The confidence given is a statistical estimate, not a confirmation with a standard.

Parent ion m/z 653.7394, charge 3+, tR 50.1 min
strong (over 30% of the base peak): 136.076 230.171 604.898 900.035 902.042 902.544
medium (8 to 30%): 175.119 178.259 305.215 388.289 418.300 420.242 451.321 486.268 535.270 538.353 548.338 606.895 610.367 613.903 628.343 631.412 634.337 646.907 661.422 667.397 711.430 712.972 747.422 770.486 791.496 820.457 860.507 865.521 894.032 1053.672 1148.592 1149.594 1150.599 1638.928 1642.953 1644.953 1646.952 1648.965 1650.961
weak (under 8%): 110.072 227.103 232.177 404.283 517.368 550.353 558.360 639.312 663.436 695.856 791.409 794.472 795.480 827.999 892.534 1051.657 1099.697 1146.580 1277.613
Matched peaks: 535.270: b2; 451.321: y1; 305.215: intact tag; 538.353: y2; 747.422: b4; 667.397: y3; 712.972: y7(2+); 634.337: b3; 860.507: b5; 770.486: y8(2+); 711.430: b7(2+); 646.907: b6(2+); 420.242: b1; 606.895: y5(2+); 550.353: y4(2+); 1099.697: y4; 663.436: y6(2+)
Proposed sequence: (tmtpro)-DDVLLK(tmtpro)ESK(tmtpro)
Reliability: 99%
Other possibilities: n/a
Mods: a TMTpro tag on the N-terminus, a TMTpro tag on K6 and a TMTpro tag on K9
Theoretical neutral mass: 1958.1870 Da
Precursor mass error: +4.8 ppm
Intensity explained: 22%
Bonds covered: 8 of 8
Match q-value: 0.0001
Protein's organism: Mus musculus
Precursor neutral mass: 1958.196 Da
Stretches of unproven order: none

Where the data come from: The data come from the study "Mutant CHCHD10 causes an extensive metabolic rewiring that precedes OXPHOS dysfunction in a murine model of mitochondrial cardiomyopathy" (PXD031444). Sample species: Mus musculus. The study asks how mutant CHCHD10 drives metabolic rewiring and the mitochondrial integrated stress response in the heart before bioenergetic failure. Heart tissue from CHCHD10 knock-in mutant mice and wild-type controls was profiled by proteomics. Sample details: material: heart. Proteins were proteolysed with trypsin. Instrument and fragmentation method: Orbitrap Fusion Lumos, HCD.